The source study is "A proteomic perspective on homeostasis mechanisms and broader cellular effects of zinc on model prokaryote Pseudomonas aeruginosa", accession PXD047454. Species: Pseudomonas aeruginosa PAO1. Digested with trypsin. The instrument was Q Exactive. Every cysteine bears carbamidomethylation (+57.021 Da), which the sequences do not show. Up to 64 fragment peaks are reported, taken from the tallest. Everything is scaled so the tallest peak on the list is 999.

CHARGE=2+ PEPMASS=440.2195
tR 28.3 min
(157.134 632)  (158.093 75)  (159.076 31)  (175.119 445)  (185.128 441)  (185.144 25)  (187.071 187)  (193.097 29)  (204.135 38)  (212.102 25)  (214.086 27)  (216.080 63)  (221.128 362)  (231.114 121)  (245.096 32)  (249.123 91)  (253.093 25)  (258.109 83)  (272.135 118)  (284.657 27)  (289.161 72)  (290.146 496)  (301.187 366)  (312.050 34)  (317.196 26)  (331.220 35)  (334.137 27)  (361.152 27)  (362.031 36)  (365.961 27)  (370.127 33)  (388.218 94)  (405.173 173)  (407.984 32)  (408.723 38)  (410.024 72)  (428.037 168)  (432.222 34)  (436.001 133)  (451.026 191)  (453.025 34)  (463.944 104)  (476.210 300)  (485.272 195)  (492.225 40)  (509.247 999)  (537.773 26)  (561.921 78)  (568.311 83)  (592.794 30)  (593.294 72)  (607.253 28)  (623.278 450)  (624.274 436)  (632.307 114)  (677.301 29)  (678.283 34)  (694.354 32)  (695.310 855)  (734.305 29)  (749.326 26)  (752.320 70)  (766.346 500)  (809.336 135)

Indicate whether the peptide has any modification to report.
No reportable modification.

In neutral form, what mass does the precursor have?
By the relation M = (m/z − 1.00728) × 2, M is 878.424 Da.

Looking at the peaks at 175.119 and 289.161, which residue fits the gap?
The gap is 114.042, which matches asparagine (N), residue mass 114.043.

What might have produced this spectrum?
LAADGYNR
Match confidence: 99%
Also possible: -

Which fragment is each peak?
y4 509.247, y6 695.310, a2 157.134, y7 766.346, y1 175.119, b2 185.128, y5 624.274, internal AD 187.071, y2-NH3 272.135, y1-NH3 158.093, y2 289.161, y4-NH3 492.225, y6-NH3 678.283, internal AD-CO 159.076, y6-H2O 677.301, y5-NH3 607.253, y7-NH3 749.326
Looks chimeric with: AGEFADDR (2+), giving b3 258.109, y2 290.146, b4 405.173, b5 476.210, y5 623.278, y6 752.320